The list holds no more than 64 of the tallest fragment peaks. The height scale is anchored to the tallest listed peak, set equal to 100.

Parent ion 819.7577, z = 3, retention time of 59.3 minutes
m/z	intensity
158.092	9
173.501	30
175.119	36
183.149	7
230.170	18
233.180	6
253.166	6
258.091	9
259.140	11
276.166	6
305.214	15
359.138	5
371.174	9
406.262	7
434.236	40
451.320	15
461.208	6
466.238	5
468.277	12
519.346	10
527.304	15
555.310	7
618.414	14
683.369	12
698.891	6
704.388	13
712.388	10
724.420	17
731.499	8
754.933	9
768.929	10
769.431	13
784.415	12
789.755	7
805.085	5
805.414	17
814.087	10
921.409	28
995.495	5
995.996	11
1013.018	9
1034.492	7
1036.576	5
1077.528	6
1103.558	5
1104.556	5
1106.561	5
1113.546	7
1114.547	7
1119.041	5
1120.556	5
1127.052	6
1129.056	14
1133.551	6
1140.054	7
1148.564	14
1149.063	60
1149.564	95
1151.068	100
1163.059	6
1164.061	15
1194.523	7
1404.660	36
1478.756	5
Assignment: [TMTpro]-YSQTLRPIC[Carbamidomethyl]LPC[Carbamidomethyl]TEGTTR
Estimated confidence: very high
Error: +1.5 ppm
Matched intensity: 36%
Precursor neutral mass: 2456.251 Da
Stretches of unproven order: L5-R6, P7-I8, P11-E14, G15-T16
Assignments:
158.092	9	y1-NH3
173.501	30	unassigned
175.119	36	y1
183.149	7	unassigned
230.170	18	unassigned
233.180	6	unassigned
253.166	6	unassigned
258.091	9	unassigned
259.140	11	y2-NH3
276.166	6	y2
305.214	15	intact tag
359.138	5	int(PC[Carbamidomethyl]T)
371.174	9	int(PIC[Carbamidomethyl])
406.262	7	unassigned
434.236	40	y4
451.320	15	unassigned
461.208	6	y8++
466.238	5	unassigned
468.277	12	b1
519.346	10	unassigned
527.304	15	b6++
555.310	7	b2
618.414	14	unassigned
683.369	12	b3
698.891	6	unassigned
704.388	13	unassigned
712.388	10	b9++
724.420	17	unassigned
731.499	8	unassigned
754.933	9	unassigned
768.929	10	b10++
769.431	13	b10++ M+1
784.415	12	b4
789.755	7	unassigned
805.085	5	unassigned
805.414	17	unassigned
814.087	10	prec-NH3+++
921.409	28	y8
995.495	5	y17++
995.996	11	y17++ M+1
1013.018	9	unassigned
1034.492	7	y9
1036.576	5	b6-NH3
1077.528	6	unassigned
1103.558	5	unassigned
1104.556	5	unassigned
1106.561	5	unassigned
1113.546	7	unassigned
1114.547	7	unassigned
1119.041	5	unassigned
1120.556	5	unassigned
1127.052	6	unassigned
1129.056	14	unassigned
1133.551	6	unassigned
1140.054	7	unassigned
1148.564	14	unassigned
1149.063	60	unassigned
1149.564	95	unassigned
1151.068	100	unassigned
1163.059	6	unassigned
1164.061	15	unassigned
1194.523	7	y10
1404.660	36	y12
1478.756	5	unassigned

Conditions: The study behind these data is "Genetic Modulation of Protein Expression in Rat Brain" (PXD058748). The sample derives from Rattus norvegicus. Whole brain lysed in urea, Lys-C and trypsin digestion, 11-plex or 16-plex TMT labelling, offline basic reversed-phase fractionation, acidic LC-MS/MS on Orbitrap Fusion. Sample conditions: material: whole brain. The protein sample was treated with trypsin for digestion. Mass spectrometer Orbitrap Fusion, fragmentation HCD.